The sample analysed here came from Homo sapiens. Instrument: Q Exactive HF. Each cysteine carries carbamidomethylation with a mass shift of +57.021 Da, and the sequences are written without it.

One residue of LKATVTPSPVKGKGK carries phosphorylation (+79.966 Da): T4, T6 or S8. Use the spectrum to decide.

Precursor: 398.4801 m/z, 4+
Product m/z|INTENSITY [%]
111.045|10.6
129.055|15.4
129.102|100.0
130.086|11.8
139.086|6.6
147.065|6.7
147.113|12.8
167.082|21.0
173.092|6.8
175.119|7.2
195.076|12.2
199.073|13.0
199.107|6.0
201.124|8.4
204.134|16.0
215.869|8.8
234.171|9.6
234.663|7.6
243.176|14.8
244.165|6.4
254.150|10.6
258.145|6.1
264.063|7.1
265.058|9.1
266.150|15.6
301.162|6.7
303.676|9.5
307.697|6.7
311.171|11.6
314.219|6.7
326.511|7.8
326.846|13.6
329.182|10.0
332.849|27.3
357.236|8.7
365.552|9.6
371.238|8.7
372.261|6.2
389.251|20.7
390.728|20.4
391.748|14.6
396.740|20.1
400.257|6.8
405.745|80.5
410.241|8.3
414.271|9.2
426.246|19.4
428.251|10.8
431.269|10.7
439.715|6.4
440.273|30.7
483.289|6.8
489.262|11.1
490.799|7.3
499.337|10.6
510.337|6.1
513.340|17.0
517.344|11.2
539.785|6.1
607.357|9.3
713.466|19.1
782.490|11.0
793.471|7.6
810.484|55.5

Site assignment: S8 (LKATVTPS(ph)PVKGKGK). The evidence from b6(2+) at 307.697, y9(3+) at 326.511 and y9(2+) at 489.262 fits S8 and not T6. Placement on S8 fits b4 at 414.271, y9(2+) at 489.262 and b5 at 513.340; placement on T4 does not.

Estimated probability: 99%
Assigned peaks: y1-H2O (129.102), y1-NH3 (130.086), y1 (147.113), y2 (204.134), b6(2+) (307.697), y3-H2O (314.219), y9(3+) (326.511), y7(2+) (357.236), y4-H2O (371.238), y4 (389.251), y8-H3PO4(2+) (391.748), KATV internal (400.257), b4 (414.271), y9-H3PO4(2+) (440.273), y9(2+) (489.262), y10-H3PO4(2+) (490.799), PVKGK internal (510.337), b5 (513.340), y5 (517.344), y10(2+) (539.785), y7 (713.466), y8-H3PO4 (782.490)